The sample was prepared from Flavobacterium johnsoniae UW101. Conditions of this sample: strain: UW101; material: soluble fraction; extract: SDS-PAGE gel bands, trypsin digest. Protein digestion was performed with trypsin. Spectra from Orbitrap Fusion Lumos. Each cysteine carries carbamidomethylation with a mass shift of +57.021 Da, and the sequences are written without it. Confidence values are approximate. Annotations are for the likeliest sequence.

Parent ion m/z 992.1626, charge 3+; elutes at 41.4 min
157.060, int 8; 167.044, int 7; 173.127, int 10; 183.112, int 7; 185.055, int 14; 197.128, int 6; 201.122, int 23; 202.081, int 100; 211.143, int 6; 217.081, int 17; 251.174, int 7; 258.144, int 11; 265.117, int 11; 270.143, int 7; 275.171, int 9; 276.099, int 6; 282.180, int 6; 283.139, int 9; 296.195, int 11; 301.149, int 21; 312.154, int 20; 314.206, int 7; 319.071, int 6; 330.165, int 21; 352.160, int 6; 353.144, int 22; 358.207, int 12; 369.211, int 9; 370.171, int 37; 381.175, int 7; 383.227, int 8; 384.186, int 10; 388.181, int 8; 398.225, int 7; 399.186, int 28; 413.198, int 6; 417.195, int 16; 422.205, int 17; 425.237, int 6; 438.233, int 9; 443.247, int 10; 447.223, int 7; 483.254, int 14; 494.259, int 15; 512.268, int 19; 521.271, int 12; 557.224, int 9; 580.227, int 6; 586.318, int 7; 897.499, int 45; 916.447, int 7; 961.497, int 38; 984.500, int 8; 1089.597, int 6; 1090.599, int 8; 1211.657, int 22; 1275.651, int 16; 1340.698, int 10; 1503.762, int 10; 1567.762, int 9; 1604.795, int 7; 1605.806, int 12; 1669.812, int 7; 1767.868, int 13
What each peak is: 202.081 = b(2) | 897.499 = y(8)-CH4SO | 961.497 = y(8) | 370.171 = b(4)-H2O | 1211.657 = y(11)-CH4SO | 330.165 = int(LSE) | 301.149 = b(3) | 312.154 = int(LSE-H2O) | 422.205 = y(3) | 1275.651 = y(11) | 417.195 = int(SEIS) | 483.254 = b(5)-H2O | 185.055 = b(2)-NH3 | 1767.868 = y(15)-CH4SO | 358.207 = y(3)-CH4SO | 521.271 = y(4) | 258.144 = y(2)-NH3 | 296.195 = int(SLL-H2O) | 1340.698 = y(12)-CH4SO | 443.247 = int(LLSE) | 1503.762 = y(13)-CH4SO | 283.139 = b(3)-H2O | 275.171 = y(2) | 557.224 = int(YTYE) | 1567.762 = y(13) | 1090.599 = y(9) 13C | 388.181 = b(4) | 586.318 = y(5)-CH4SO | 916.447 = y(15)²⁺ | 314.206 = int(SLL) | 1089.597 = y(9)
Best hit: SNVSLLSEISIYTYEGEKPLTEVM(ox)QK, good
PTMs: oxidation on M24 | Monoisotopic mass: 2973.4893 Da | Error: -7.8 ppm | Intensity explained: 63% | Cleavages seen: 11 of 25 | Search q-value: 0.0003 | Measured neutral mass: 2973.466 Da | Stretches of unproven order: S1-N2, L5-I11, Y12-T13, Y14-E15, G16-E17, P19-E22, Q25-K26